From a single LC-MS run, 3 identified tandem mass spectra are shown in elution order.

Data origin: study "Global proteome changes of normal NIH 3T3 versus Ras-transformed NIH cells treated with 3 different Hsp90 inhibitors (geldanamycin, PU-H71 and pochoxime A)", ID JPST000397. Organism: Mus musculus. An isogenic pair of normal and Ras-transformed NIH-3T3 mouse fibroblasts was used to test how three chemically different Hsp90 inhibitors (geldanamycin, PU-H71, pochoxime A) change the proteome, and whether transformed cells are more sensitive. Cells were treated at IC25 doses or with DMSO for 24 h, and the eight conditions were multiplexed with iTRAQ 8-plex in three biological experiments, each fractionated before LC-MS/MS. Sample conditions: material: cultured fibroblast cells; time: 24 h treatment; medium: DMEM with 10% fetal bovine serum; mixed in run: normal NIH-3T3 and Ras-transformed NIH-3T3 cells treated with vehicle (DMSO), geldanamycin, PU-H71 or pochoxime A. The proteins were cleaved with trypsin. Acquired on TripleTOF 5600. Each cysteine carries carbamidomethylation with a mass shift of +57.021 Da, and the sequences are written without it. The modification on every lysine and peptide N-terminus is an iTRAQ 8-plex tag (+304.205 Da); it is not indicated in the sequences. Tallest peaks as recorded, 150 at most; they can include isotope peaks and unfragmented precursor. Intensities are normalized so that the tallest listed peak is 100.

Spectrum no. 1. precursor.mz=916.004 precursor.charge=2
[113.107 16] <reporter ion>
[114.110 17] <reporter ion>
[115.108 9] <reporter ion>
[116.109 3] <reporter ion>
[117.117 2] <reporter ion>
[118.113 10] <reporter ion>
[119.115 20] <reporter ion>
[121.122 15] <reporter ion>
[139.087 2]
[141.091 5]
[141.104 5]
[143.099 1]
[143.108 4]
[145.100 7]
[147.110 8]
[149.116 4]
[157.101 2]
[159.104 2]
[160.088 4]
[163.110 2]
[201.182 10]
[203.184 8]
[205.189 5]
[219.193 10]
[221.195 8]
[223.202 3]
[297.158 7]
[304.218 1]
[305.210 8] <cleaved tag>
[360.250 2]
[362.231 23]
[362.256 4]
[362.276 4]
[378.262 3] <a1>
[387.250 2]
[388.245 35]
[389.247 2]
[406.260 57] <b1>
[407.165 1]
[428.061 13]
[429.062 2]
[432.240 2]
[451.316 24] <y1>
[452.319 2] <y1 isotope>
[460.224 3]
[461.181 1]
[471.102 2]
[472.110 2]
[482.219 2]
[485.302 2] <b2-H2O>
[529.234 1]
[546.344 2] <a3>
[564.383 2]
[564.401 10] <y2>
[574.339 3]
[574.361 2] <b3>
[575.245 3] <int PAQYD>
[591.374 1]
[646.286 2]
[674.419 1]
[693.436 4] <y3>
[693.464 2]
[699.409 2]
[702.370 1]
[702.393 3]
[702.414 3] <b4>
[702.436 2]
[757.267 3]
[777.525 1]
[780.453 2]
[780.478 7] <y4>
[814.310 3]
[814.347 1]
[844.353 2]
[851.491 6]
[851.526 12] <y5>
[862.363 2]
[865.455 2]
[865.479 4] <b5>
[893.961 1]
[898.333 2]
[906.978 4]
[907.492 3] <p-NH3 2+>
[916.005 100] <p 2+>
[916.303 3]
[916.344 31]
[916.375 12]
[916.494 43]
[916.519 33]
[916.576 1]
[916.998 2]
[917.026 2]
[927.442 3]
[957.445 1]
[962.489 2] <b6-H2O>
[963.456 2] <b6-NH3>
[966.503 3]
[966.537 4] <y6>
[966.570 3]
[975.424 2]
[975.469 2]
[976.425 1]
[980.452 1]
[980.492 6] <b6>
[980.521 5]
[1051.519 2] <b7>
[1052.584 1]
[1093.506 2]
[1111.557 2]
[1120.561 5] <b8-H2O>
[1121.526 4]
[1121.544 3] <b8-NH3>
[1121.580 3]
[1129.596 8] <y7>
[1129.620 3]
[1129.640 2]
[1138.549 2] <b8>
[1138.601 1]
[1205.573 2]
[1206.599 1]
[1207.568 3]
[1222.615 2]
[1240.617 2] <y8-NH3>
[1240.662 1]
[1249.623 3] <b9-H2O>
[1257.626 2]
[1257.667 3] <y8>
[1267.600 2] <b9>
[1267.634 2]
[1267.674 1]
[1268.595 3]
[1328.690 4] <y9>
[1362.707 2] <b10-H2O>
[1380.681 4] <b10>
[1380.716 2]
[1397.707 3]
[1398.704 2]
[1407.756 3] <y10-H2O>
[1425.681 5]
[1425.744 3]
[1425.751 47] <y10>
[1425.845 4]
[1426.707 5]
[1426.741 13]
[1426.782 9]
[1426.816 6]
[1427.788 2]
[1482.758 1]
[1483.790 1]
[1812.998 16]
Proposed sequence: TPAQYDASELK, 0.99

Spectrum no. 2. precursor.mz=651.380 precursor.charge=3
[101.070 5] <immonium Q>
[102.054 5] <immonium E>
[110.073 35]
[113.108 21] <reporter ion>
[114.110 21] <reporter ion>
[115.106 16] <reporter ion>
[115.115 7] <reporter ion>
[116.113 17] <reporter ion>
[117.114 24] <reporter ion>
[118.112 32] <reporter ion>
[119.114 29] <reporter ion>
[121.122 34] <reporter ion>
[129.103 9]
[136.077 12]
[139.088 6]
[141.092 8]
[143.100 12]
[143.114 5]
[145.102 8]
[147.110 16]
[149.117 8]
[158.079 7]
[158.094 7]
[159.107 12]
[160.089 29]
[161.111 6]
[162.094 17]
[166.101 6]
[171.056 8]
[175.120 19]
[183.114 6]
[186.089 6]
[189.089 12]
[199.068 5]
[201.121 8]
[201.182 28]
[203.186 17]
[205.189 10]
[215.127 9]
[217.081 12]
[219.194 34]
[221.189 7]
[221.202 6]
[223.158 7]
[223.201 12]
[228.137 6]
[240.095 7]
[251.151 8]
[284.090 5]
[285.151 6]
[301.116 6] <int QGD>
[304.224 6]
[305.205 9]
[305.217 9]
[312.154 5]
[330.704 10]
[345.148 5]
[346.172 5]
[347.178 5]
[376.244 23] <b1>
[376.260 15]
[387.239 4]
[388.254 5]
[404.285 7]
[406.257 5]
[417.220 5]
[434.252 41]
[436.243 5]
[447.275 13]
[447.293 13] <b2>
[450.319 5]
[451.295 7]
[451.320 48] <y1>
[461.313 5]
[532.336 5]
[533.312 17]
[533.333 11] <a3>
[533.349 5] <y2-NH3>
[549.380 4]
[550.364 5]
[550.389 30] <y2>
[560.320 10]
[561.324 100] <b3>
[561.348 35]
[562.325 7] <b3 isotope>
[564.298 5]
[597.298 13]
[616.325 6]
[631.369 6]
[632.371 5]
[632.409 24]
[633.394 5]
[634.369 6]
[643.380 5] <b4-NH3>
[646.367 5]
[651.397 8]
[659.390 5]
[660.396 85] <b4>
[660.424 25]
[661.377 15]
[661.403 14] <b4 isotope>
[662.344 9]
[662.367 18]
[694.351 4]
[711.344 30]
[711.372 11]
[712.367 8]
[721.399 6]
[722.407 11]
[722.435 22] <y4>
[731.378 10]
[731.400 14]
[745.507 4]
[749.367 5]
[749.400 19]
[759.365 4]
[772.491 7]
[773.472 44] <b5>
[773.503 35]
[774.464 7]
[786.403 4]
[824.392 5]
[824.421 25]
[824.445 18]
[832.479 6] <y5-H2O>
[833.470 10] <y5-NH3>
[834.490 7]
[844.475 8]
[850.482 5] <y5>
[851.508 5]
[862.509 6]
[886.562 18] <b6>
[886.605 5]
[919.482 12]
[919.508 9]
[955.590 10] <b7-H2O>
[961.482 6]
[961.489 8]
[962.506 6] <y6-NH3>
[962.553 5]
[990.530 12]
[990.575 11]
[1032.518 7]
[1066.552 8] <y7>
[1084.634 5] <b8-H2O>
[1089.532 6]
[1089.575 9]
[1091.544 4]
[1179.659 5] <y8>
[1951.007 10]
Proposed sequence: AANVLLSEQGDVK, 0.99

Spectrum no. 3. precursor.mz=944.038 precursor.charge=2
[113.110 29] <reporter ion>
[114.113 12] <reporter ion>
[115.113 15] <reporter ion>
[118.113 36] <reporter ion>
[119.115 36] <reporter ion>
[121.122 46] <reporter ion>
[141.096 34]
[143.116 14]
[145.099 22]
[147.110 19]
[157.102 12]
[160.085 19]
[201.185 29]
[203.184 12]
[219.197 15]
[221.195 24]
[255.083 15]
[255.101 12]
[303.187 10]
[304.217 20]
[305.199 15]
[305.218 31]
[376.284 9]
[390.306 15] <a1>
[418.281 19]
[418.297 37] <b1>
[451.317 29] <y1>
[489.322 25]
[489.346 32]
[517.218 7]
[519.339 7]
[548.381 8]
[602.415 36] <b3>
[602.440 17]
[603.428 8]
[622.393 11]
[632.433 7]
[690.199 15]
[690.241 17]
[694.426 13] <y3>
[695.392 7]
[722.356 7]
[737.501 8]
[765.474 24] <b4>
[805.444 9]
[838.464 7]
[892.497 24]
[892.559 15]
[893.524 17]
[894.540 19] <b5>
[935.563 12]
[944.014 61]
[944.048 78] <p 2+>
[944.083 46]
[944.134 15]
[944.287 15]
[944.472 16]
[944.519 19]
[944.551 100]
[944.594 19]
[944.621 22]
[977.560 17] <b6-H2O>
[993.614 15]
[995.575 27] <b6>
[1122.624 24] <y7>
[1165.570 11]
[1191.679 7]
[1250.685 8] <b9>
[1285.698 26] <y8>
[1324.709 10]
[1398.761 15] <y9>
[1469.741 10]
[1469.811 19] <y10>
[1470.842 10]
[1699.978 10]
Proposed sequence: IALYETPTGWK, 0.99